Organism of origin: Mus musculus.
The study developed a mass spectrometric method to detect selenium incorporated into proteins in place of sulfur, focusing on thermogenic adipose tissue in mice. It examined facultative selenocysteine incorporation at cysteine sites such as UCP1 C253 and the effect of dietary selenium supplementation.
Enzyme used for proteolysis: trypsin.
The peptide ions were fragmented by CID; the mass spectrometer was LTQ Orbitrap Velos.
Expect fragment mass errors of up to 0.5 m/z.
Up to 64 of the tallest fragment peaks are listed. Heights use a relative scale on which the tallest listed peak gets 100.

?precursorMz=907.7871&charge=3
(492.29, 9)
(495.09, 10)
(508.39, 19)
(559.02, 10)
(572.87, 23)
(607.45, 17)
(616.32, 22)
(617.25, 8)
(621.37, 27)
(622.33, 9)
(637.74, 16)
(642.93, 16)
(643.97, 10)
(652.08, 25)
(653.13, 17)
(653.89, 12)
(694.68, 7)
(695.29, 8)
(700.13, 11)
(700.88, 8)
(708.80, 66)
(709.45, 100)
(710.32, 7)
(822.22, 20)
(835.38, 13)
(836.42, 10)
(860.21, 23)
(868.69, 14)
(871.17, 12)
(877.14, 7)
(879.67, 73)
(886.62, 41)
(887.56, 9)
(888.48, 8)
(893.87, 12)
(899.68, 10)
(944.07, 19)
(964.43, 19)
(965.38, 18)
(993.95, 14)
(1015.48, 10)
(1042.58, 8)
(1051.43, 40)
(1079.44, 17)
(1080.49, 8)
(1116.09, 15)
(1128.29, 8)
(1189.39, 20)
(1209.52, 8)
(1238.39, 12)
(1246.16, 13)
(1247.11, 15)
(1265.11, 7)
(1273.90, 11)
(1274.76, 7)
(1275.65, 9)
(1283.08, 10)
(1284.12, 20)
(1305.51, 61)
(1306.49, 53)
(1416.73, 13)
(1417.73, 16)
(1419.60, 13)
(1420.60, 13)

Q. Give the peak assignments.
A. {"492.29": "y4", "621.37": "y5 +E", "835.38": "y7 +VD", "964.43": "y8 +E", "1079.44": "y9 +D", "1305.51": "y11 +PE", "1419.60": "y12 +N", "1015.48": "b5", "508.39": "b5++", "572.87": "b6++ +E", "616.32": "b7++ +S", "652.08": "b8++ +A", "1416.73": "b9 +N", "708.80": "b9++", "822.22": "b11++ +PE", "879.67": "b12++ +D", "944.07": "b13++ +E", "993.95": "b14++ +V", "1051.43": "b15++ +D", "1265.11": "b19-H2O++", "1189.39": "y19++ or b17++", "622.33": "y5 iso1", "1080.49": "y9 iso1", "1306.49": "y11 iso1", "1420.60": "y12 iso1"}

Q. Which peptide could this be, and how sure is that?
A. (+229.16)-DK(+229.16)NAQESANPEDEVDEFLGR
Estimated confidence: confident, 99%

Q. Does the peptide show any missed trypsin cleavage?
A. 1 in total, after K2.

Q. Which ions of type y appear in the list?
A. y4, y5, y7, y8, y9, y11 and y12.

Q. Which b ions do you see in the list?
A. b5, b6, b7, b8, b9, b11, b12, b13, b14 and b15.